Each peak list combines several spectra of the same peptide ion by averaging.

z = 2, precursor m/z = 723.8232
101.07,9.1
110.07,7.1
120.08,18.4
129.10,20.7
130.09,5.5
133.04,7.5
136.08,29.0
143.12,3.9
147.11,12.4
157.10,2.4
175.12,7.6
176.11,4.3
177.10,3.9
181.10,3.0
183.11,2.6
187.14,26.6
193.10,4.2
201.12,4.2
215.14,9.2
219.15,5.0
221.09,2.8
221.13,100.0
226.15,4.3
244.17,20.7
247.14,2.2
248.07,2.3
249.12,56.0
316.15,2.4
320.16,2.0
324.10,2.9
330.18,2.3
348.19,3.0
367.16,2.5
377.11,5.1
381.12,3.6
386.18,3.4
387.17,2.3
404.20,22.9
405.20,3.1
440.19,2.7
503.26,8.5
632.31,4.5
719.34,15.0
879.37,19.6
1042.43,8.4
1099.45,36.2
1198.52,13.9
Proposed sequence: TFVGYC[Carbamidomethyl]SEVC[Carbamidomethyl]PK (confident, 99%)
Chemical formula: C63H95N15O20S2
Calculated monoisotopic mass: 1445.6319 Da
Matched intensity: 84%
Peak annotations:
147.11 → y1
244.17 → y2
404.20 → y3
503.26 → y4
632.31 → y5
719.34 → y6
879.37 → y7
440.19 → y7^2
1042.43 → y8
1099.45 → y9
1198.52 → y10
249.12 → b2
348.19 → b3
129.10 → y1-18
130.09 → y1-17
226.15 → y2-18
386.18 → y3-18
387.17 → y3-17
330.18 → b3-18
221.13 → a2
157.10 → internal VG
193.10 → internal GY-28
219.15 → internal FV-28
221.09 → internal GY
247.14 → internal FV
248.07 → internal C[Carbamidomethyl]S
316.15 → internal SEV
320.16 → internal VGY
324.10 → internal YC[Carbamidomethyl]
377.11 → internal C[Carbamidomethyl]SE
381.12 → internal GYC[Carbamidomethyl]
120.08 → imm. F
133.04 → imm. C(cam)
136.08 → imm. Y
405.20 → y3 13C

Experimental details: Source organism: Escherichia coli. Fragmentation mode: HCD.